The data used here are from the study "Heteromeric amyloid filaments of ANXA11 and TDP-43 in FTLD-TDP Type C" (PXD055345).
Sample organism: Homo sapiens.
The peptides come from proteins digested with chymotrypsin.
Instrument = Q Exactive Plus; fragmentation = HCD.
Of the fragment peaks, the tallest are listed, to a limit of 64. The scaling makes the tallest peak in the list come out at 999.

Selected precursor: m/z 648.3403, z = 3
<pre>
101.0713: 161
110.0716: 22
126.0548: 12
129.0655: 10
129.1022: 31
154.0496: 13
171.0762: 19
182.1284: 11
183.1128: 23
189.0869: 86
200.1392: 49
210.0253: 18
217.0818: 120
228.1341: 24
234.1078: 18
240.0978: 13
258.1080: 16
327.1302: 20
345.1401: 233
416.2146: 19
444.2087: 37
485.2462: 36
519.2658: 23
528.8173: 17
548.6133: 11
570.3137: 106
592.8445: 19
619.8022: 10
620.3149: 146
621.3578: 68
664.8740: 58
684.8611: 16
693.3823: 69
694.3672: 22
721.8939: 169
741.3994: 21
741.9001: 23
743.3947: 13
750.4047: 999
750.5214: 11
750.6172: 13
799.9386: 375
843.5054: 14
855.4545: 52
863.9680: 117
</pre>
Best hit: SEQVGGGSGGAGRGGAASRVLL (90%)
Monoisotopic mass: 1941.9980 Da; Protein match: Synapsin-1 (SYN1, P17600); Location: 96-117; Protein's organism: Homo sapiens; Observed mass: 1941.999 Da
Explained peaks: Imm-Q (101.0713); int GA (129.0655); a(2) (189.0869); int QV-CO (200.1392); b(2) (217.0818); int QV (228.1341); int EQ-H2O (240.0978); int EQ (258.1080); b(3)-H2O (327.1302); b(3) (345.1401); a(4) (416.2146); b(4) (444.2087); y(11)²⁺ (528.8173); y(13)²⁺ (592.8445); y(14)²⁺ (621.3578); y(15)²⁺ (664.8740); y(16)²⁺ (693.3823); y(17)²⁺ (721.8939); y(18)-H2O²⁺ (741.3994); y(18)-H2O²⁺+i (741.9001); y(18)²⁺ (750.4047); y(19)²⁺ (799.9386); y(9) (843.5054); y(20)-NH3²⁺ (855.4545); y(20)²⁺ (863.9680)